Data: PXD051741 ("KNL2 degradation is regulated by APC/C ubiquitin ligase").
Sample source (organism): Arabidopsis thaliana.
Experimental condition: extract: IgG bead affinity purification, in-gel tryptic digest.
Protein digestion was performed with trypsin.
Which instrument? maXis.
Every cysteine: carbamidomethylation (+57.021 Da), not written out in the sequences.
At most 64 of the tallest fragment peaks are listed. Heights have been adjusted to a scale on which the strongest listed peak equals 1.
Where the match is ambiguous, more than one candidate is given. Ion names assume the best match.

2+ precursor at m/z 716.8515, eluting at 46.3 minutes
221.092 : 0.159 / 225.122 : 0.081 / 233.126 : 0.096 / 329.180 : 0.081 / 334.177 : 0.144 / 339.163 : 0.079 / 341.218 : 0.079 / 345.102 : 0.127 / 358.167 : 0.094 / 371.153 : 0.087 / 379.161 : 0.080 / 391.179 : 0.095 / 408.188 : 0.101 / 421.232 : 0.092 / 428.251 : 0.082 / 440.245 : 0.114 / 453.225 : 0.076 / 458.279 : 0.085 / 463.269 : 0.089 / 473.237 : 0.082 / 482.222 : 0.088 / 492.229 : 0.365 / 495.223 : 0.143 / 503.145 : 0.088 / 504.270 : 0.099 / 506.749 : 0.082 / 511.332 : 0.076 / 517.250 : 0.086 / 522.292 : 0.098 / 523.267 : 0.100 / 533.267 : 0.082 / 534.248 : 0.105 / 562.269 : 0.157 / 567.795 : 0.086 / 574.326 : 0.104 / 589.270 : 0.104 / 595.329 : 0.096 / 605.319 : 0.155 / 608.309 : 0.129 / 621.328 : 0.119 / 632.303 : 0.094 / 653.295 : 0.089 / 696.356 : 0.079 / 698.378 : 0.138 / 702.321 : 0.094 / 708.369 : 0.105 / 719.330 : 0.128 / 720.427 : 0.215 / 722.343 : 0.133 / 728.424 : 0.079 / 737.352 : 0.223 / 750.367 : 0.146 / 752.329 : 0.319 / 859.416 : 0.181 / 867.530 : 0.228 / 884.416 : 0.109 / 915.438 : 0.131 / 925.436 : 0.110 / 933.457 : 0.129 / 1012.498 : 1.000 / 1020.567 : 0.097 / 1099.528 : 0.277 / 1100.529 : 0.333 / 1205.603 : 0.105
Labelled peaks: [(221.09, "b2"), (334.18, "b3"), (391.18, "y3"), (408.19, "int PYF"), (492.23, "y4"), (495.22, "int SPYF"), (506.75, "y8 2+"), (605.32, "y5"), (737.35, "int PYFITD"), (915.44, "y7"), (1012.50, "y8"), (1099.53, "y9"), (1100.53, "y9 iso1")]
First choice: GYISPYFITDEK
ID confidence: high
Other possibilities: -
Modifications: none
Elemental formula: C68H97N13O21
Theoretical neutral mass: 1431.6922 Da
Precursor mass error: -2.6 ppm
Bond coverage: 7 of 11
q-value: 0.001